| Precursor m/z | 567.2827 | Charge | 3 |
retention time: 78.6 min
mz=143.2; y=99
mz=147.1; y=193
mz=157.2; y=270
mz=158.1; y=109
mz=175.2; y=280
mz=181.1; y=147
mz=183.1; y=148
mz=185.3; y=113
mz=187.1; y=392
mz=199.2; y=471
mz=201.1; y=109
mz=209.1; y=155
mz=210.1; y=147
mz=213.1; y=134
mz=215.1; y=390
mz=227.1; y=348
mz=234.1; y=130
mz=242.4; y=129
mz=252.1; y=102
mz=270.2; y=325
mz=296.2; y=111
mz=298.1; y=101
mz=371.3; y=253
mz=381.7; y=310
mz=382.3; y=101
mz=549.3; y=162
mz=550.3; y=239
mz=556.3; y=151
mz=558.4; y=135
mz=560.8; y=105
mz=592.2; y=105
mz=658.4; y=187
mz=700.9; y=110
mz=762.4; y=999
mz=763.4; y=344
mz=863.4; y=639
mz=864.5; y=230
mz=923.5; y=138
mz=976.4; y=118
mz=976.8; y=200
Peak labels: 147.1 -> y1, 199.2 -> a2, 209.1 -> b2-18, 227.1 -> b2, 234.1 -> y2, 592.2 -> y5, 658.4 -> y11^2+
Proposed sequence: LLGTPSEHSWPNFSK, probability 80%

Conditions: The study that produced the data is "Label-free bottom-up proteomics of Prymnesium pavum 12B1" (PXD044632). The sample comes from Prymnesium parvum. Sample conditions: strain: 12B1; material: lyophilized cell pellet; extract: tryptic peptides (urea/SDS lysate). Digestion of the proteins employed trypsin. Precursors were fragmented using HCD; instrument: Orbitrap Fusion. Fragments were measured at unit resolution, so match them within 0.5 m/z.